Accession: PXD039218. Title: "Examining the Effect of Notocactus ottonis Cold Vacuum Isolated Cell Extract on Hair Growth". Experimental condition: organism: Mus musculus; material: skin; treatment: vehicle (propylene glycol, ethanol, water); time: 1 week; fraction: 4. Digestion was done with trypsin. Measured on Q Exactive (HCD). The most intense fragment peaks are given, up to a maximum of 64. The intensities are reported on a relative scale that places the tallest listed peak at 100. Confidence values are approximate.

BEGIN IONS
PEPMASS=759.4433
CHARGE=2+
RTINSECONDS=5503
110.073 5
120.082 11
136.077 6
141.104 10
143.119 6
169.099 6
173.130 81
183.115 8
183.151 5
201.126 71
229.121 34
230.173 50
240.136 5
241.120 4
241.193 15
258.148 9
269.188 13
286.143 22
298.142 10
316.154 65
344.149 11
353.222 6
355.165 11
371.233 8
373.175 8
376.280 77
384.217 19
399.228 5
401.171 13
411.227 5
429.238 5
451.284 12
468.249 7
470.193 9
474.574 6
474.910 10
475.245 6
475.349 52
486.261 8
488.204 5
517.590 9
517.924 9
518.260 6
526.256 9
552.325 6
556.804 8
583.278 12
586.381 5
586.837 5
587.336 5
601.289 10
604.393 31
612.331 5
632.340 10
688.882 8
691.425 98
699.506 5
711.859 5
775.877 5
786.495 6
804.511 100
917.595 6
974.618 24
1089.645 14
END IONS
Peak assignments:
  804.511 y5
  691.425 y4
  173.130 a2
  376.280 y1
  201.126 b2
  316.154 b3
  475.349 y2
  230.173 tag ion
  229.121 internal-LD
  604.393 y3
  974.618 y7
  286.143 internal-LDG
  1089.645 y8
  401.171 internal-DLDG
  583.278 b6-18
  344.149 internal-DLD
  298.142 b3-18
  601.289 b6
  526.256 b5-18
  371.233 internal-GIIS
  183.115 b2-18
  917.595 y6
  786.495 y5-18
  411.227 b4-18
  586.381 y3-18
  399.228 internal-LDGI
  429.238 b4
Putative peptide: SLDLDGIISEVK[+229.1629]
Match confidence: 99%
Modifications: a TMT 6/10/11-plex tag on K12; Calculated mass: 1516.8551 Da; Error: +11.1 ppm; Explained intensity: 74%; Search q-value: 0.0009; Protein match: Keratin, type II cytoskeletal 1 (Krt1, P04104); Protein positions: 352-363; Neutral mass: 1516.872 Da; Stretches of unproven order: S1-L2